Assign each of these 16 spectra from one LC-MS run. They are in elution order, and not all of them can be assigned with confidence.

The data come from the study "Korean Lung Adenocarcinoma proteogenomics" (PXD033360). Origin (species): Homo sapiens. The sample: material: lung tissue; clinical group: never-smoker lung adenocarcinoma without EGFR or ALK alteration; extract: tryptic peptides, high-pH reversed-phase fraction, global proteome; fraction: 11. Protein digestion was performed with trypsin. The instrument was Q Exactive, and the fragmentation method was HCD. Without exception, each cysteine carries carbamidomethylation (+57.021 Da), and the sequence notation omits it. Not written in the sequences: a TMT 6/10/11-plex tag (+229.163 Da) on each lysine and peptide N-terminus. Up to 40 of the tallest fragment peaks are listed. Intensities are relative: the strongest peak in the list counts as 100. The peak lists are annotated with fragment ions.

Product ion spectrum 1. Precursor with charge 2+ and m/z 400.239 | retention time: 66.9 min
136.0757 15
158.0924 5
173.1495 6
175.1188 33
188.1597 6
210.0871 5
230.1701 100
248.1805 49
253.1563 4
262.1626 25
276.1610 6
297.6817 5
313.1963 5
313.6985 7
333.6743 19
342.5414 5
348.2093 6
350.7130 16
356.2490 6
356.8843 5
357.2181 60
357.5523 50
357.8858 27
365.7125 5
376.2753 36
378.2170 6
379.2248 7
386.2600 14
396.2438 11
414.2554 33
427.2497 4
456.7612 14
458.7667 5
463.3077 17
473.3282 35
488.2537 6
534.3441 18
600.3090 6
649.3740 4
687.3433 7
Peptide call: not identified

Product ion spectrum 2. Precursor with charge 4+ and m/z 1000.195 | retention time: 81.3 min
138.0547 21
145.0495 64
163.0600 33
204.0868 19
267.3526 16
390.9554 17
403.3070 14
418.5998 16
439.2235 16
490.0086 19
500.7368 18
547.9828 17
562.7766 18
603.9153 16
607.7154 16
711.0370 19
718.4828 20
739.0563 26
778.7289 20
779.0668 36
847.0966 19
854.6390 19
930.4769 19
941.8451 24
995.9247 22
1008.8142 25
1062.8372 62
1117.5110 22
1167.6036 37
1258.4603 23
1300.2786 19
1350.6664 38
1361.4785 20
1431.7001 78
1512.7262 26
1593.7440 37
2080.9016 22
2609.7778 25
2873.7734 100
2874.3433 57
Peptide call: no confident match

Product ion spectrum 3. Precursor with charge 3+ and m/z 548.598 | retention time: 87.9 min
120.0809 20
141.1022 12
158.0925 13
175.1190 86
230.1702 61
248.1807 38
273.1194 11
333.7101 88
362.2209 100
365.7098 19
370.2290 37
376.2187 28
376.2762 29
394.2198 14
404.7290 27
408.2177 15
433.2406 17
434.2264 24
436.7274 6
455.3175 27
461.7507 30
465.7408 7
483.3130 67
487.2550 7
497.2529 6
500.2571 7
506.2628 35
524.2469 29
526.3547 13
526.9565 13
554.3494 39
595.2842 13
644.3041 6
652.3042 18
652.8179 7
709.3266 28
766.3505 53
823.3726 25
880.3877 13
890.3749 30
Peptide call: no confident match

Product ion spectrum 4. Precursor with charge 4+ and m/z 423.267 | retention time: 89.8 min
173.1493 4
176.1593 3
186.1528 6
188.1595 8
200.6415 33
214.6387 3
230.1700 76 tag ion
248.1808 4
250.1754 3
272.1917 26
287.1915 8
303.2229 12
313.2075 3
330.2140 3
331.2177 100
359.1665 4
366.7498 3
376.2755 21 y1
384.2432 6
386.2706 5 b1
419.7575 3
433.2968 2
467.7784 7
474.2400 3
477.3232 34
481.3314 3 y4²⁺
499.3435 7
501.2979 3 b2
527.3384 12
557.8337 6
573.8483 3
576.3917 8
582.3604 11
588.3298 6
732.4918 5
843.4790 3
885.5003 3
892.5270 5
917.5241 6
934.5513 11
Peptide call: RDLDDLKK, toss-up; else REVDVKEK, long shot
More than one sequence is compatible with the scan.

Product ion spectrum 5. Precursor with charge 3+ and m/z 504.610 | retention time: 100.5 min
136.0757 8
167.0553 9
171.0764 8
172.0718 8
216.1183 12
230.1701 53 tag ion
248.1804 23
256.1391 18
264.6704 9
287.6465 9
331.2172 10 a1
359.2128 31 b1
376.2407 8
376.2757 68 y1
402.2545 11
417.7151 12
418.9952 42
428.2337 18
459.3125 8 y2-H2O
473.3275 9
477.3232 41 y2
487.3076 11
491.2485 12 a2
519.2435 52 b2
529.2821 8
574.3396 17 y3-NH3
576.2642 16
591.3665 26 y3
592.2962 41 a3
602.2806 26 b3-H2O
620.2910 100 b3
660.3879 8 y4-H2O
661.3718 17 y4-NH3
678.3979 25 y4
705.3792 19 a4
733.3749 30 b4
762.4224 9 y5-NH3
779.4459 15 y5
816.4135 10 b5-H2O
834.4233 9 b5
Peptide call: ECTLTSNTK, near certain
Formula: C57[13C]8H112N14[15N]2O22S

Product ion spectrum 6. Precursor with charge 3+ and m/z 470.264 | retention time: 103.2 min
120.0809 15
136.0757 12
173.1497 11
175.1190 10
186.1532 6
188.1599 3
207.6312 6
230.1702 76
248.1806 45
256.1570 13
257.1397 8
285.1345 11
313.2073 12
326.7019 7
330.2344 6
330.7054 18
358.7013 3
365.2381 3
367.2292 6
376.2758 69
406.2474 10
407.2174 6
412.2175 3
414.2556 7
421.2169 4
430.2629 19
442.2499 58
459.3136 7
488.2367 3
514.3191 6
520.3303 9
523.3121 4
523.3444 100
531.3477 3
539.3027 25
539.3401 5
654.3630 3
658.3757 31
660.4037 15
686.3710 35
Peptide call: not identified

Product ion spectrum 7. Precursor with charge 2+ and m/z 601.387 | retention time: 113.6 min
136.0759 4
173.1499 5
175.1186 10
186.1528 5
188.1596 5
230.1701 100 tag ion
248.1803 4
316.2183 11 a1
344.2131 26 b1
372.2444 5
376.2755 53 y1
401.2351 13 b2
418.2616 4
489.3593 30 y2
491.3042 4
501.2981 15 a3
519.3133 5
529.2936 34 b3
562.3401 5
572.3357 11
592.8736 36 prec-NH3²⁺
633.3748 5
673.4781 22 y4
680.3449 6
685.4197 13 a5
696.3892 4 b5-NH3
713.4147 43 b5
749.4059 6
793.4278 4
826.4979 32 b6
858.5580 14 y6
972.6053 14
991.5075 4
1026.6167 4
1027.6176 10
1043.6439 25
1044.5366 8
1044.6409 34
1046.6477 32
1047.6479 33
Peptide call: NGQALLK, toss-up

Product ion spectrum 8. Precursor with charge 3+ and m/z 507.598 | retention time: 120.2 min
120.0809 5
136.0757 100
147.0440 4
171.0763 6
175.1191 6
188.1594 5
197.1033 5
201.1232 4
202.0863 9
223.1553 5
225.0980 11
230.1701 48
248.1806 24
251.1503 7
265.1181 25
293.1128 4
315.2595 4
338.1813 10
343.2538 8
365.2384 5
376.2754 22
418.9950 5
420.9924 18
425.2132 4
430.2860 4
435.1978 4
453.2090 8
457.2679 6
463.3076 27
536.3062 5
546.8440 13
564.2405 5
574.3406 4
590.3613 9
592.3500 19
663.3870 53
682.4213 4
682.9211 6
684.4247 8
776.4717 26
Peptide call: no reliable match

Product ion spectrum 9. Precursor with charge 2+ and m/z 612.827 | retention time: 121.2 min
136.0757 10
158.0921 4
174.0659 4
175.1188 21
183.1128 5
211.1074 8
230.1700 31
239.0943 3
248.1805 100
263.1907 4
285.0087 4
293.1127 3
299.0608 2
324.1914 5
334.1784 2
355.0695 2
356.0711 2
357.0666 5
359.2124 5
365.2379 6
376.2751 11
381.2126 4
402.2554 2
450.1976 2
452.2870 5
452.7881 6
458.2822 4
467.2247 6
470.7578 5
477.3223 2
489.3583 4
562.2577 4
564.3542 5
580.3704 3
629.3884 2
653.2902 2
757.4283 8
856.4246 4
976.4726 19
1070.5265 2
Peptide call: unassigned

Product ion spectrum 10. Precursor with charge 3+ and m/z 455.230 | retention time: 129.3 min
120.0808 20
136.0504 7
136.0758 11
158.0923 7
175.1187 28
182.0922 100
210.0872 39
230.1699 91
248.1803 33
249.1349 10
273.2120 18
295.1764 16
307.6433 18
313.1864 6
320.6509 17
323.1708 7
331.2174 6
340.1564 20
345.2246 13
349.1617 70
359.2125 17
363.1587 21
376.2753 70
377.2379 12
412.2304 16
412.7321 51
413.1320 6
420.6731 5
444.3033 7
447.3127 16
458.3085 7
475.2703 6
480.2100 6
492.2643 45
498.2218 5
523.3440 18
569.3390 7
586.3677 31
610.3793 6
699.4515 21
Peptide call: no confident match

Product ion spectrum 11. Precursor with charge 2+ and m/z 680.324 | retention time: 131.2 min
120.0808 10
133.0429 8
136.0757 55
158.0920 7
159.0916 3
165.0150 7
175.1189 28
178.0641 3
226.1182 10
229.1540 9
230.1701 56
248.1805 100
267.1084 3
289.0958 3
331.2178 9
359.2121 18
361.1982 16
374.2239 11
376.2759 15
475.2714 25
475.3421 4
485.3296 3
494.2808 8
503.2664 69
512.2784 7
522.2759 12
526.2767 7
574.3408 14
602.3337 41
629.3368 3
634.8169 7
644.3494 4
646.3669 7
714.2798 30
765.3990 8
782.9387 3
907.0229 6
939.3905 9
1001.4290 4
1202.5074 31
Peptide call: no reliable match

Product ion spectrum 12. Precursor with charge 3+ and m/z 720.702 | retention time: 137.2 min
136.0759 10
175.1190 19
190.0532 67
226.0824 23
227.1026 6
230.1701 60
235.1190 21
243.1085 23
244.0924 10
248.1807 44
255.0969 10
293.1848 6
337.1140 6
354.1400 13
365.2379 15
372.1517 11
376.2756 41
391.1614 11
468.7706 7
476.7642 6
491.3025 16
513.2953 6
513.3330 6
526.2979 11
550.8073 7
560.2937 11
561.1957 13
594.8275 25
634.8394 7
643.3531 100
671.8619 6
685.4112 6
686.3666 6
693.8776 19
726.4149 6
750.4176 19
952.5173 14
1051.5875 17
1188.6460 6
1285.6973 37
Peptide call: no peptide assigned

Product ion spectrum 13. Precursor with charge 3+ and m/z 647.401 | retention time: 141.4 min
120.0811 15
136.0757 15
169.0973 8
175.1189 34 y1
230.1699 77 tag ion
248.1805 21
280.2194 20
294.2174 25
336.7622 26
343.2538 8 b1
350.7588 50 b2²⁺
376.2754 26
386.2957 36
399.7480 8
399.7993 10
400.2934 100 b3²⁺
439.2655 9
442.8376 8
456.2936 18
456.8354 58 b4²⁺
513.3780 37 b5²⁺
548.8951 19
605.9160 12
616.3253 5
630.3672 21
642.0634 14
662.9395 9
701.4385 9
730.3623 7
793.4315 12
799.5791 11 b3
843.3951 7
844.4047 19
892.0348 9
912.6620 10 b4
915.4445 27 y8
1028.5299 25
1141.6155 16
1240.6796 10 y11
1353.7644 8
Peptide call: LKVLIPLGPDCTR, toss-up

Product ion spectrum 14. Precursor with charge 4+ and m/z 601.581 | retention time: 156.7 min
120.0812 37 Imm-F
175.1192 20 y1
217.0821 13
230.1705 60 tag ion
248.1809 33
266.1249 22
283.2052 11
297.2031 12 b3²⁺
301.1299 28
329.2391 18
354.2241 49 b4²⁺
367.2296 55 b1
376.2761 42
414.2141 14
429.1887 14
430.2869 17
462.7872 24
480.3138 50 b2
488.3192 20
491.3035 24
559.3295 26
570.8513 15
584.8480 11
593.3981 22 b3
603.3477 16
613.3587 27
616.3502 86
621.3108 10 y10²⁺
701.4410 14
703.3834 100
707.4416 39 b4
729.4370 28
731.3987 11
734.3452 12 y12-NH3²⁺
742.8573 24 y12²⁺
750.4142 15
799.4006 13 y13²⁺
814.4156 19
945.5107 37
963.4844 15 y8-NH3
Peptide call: HLLNVINENFGTLAFCRR, very likely
Formula: C104[13C]4H172N31[15N]O28S

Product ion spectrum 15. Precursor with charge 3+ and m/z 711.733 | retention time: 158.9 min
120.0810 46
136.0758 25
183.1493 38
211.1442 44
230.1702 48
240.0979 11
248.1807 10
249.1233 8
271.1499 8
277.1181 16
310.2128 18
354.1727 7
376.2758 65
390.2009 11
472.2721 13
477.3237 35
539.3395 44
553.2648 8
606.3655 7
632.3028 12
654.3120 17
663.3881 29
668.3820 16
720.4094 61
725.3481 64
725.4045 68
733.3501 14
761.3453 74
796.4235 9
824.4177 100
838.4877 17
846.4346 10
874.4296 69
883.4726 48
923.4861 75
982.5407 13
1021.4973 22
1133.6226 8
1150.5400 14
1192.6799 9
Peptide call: no confident match

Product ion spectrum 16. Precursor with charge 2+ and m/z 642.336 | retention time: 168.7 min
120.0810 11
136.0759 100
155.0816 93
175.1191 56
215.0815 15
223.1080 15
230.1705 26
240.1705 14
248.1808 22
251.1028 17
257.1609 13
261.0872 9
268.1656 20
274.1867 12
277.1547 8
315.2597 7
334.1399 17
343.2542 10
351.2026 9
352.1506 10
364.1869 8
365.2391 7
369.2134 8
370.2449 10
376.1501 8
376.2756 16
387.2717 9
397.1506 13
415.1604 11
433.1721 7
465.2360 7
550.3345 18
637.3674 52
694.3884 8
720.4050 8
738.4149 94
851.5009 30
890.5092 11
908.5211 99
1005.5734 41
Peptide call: no peptide assigned